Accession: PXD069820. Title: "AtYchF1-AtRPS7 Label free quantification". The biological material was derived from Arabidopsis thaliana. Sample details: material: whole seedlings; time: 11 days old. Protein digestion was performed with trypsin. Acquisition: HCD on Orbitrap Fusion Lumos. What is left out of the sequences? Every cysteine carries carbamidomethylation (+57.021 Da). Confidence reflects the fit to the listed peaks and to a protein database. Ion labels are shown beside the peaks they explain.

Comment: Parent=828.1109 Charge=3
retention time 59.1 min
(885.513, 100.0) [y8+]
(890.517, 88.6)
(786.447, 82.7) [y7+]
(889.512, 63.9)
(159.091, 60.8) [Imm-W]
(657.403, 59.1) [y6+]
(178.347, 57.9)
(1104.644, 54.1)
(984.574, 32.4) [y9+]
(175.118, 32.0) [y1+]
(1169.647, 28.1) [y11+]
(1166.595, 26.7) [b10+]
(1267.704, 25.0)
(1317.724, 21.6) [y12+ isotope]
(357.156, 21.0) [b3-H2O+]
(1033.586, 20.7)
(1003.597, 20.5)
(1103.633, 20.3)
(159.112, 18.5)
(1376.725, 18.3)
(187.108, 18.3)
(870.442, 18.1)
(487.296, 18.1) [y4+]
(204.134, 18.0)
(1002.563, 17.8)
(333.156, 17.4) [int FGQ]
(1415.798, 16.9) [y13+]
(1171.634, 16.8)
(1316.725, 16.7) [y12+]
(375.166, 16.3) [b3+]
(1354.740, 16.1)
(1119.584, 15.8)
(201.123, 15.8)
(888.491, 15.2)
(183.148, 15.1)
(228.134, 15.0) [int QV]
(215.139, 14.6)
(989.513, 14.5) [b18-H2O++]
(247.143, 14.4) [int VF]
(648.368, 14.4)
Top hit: TSWLDGK[Carbamyl]HVVFGQVVEGLNVVR [less likely]
Precursor neutral mass: 2481.311 Da